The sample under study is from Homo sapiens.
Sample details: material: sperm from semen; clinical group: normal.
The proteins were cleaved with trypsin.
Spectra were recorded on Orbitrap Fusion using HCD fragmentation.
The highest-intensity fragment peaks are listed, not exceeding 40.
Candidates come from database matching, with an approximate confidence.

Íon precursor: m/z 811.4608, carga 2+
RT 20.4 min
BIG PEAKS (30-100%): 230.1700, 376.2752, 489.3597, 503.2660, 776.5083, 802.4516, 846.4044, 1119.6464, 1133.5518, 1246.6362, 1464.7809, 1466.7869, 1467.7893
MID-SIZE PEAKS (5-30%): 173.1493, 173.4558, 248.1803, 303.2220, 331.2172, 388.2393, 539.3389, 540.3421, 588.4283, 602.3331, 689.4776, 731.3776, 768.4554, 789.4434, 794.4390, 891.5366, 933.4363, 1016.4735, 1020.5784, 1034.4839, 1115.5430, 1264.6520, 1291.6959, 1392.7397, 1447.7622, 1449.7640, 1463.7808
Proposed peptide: [TMT6plex]-TGDVEDSTVLK[TMT6plex]
Match confidence: good, 90%
Cleavages seen: 10 of 10
Fragment matches: tag ion 230.1700; a(1) 303.2220; b(1) 331.2172; y(1) 376.2752; b(2) 388.2393; y(2) 489.3597; b(3) 503.2660; y(3) 588.4283; b(4) 602.3331; y(4) 689.4776; b(5) 731.3776; y(5) 776.5083; p-H2O 2+ 802.4516; b(6) 846.4044; y(6) 891.5366; b(7) 933.4363; b(8)-H2O 1016.4735; y(7) 1020.5784; b(8) 1034.4839; b(9)-H2O 1115.5430; y(8) 1119.6464; b(9) 1133.5518; b(10) 1246.6362; y(10) 1291.6959